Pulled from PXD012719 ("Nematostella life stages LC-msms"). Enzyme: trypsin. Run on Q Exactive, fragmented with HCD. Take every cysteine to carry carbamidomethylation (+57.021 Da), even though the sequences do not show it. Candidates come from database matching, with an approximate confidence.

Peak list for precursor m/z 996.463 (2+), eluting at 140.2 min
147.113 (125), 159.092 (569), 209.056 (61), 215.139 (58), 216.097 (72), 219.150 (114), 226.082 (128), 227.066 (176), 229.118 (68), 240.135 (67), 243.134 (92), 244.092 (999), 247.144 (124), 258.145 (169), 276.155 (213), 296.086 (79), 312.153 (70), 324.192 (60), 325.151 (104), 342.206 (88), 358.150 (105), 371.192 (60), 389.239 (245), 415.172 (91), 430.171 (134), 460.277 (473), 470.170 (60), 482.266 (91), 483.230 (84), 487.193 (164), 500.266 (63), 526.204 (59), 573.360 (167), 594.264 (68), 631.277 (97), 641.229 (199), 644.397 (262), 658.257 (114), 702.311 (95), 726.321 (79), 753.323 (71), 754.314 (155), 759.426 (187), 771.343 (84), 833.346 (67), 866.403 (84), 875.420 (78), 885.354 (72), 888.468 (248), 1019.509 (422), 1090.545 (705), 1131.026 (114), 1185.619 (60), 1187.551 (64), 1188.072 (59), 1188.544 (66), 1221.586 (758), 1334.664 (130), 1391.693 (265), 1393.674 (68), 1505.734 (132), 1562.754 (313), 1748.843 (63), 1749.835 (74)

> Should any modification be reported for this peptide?
No, nothing to report.

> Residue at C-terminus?
K, that is, lysine.

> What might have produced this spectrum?
DQWGNGLMAMEDALALEK
Confidence: confident
Next best: n/a

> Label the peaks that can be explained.
147.113: y1
159.092: imm W
215.139: int(LE-CO)
216.097: a2
226.082: b2-H2O
227.066: b2-NH3
243.134: int(LE)
244.092: b2
258.145: y2-H2O
276.155: y2
358.150: int(WGN)
371.192: int(DALA)
389.239: y3
415.172: int(WGNG)
430.171: b3
460.277: y4
470.170: b4-NH3
487.193: b4
573.360: y5
641.229: b6-NH3
644.397: y6
658.257: b6
754.314: b7-NH3
759.426: y7
771.343: b7
866.403: y16-NH3 2+
885.354: b8-NH3
888.468: y8
1019.509: y9
1090.545: y10
1221.586: y11
1334.664: y12
1391.693: y13
1505.734: y14
1562.754: y15
1748.843: y16
1749.835: y16 M+1

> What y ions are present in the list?
y1, y2, y3, y4, y5, y6, y7, y8, y9, y10, y11, y12, y13, y14, y15 and y16.